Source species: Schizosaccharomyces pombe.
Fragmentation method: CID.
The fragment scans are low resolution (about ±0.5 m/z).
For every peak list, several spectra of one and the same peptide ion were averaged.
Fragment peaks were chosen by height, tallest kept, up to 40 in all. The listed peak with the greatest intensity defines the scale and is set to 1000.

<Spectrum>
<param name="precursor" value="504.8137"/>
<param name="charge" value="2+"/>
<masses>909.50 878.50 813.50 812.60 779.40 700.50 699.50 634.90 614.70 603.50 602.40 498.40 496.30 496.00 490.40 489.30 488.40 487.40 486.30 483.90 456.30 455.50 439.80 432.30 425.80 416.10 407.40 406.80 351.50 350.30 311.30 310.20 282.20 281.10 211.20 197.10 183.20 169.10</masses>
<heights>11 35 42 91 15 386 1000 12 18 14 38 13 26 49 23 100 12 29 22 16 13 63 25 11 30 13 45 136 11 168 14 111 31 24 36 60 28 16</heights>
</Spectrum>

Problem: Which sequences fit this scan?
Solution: {"VPIPIGGSLR": 0.99}

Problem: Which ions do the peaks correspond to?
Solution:
- 197.10: b2
- 282.20: a3
- 310.20: b3
- 350.30: y7(2+)
- 406.80: y8(2+)
- 407.40: b4
- 432.30: y4
- 455.50: y9(2+)
- 489.30: y5
- 490.40: y5 iso1
- 496.00: precursor-H2O(2+)
- 602.40: y6
- 603.50: y6 iso1
- 699.50: y7
- 700.50: y7 iso1
- 812.60: y8
- 813.50: y8 iso1

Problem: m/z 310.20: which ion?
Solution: At m/z 310.20 the ion is b3, which denotes the first 3 residues (VPI), charge 1+.

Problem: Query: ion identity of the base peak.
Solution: The annotation at m/z 699.50 is y7, which stands for the last 7 residues (PIGGSLR), charge 1+.

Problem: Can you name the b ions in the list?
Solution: b2, b3 and b4.

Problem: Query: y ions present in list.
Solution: y4, y5, y6, y7, y8 and y9.